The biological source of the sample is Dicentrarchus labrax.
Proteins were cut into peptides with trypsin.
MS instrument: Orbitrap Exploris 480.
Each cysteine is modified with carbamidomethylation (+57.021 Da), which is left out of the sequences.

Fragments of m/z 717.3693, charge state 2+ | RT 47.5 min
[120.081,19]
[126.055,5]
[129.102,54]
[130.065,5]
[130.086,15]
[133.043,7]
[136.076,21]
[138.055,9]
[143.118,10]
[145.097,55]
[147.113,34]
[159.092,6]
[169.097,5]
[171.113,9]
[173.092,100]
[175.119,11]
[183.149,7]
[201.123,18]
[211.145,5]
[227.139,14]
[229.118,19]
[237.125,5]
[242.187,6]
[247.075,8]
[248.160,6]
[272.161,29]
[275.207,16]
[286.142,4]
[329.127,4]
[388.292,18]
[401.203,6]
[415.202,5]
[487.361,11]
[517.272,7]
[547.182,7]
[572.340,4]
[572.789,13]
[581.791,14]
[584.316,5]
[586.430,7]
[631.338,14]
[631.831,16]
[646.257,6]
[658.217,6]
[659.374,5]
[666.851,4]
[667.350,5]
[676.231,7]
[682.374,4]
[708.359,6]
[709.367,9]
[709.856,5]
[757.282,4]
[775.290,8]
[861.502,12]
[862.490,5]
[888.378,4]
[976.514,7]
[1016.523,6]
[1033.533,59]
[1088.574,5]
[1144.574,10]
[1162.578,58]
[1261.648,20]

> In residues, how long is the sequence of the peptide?
Residue count: 13.

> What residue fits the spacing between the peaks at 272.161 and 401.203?
The match is glutamate (E): gap 129.042, residue mass 129.043.

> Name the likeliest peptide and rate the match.
TAVEGDCDVVLKK [confident]

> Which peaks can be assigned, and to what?
m/z 147.11: y1 +K
m/z 275.21: y2 +K
m/z 388.29: y3 +L
m/z 487.36: y4 +V
m/z 586.43: y5 +V
m/z 976.51: y8 +DCD
m/z 1033.53: y9 +G
m/z 517.27: y9^2
m/z 1162.58: y10 +E
m/z 581.79: y10^2
m/z 1261.65: y11 +V
m/z 666.85: y12^2 +A
m/z 173.09: b2 +TA
m/z 272.16: b3 +V
m/z 401.20: b4 +E
m/z 129.10: y1-H2O
m/z 130.09: y1-NH3
m/z 1144.57: y10-H2O
m/z 572.79: y10-H2O^2
m/z 145.10: a2
m/z 708.36: precursor-H2O^2
m/z 143.12: int(AV-CO)
m/z 171.11: int(AV)
m/z 201.12: int(VE-CO)
m/z 229.12: int(VE)
m/z 242.19: int(LK)
m/z 286.14: int(VEG)
m/z 133.04: C(cam) immonium
m/z 667.35: y12^2 M+1

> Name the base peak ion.
m/z 173.092 represents b2, namely the first 2 residues (TA), charge 1+.

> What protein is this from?
Cystatin fetuin-A-type domain-containing protein (A0A8C4HHJ3), residues 96 to 108 (other genes whose proteins hold it: 1).

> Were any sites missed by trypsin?
Total missed: 1 (after K12).